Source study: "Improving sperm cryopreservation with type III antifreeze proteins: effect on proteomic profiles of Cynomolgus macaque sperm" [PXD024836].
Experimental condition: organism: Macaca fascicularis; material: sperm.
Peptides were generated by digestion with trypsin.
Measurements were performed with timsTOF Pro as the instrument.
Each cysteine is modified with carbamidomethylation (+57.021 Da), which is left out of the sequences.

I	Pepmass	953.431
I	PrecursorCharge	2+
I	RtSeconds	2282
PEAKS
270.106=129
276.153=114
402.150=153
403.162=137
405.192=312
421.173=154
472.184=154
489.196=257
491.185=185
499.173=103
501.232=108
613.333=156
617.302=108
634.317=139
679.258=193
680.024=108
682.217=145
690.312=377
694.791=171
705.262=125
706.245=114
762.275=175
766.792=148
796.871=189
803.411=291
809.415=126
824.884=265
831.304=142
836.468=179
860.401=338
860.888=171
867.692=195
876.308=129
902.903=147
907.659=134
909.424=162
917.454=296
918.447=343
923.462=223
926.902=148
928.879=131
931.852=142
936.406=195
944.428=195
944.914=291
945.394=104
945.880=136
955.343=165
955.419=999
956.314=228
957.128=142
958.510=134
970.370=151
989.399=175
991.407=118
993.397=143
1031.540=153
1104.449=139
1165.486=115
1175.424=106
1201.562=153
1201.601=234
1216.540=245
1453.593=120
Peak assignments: 276.15 (y2 +EK) | 405.19 (y3 +E) | 803.41 (y7) | 917.45 (y8 +N) | 1201.60 (y11 +GNL) | 824.88 (y16++) | 860.40 (y17++ +A) | 489.20 (b6) | 705.26 (b8 +SE) | 762.28 (b9 +G) | 989.40 (b11 +NL) | 1216.54 (b13 +NL) | 944.43 (parent-H2O++) | 944.91 (parent-NH3++)
Proposed peptides:
#1 DAAGSSSEGNLNLGN(+0.98)LEEK - 0.85
Formula: C76H124N22O35 | Explained intensity: 28% | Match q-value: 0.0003 | Observed mass: 1904.847 Da | Residues whose order the peaks leave open: D1-A2, G4-S6, S7-E8, N10-L11, G14-L16, E18-K19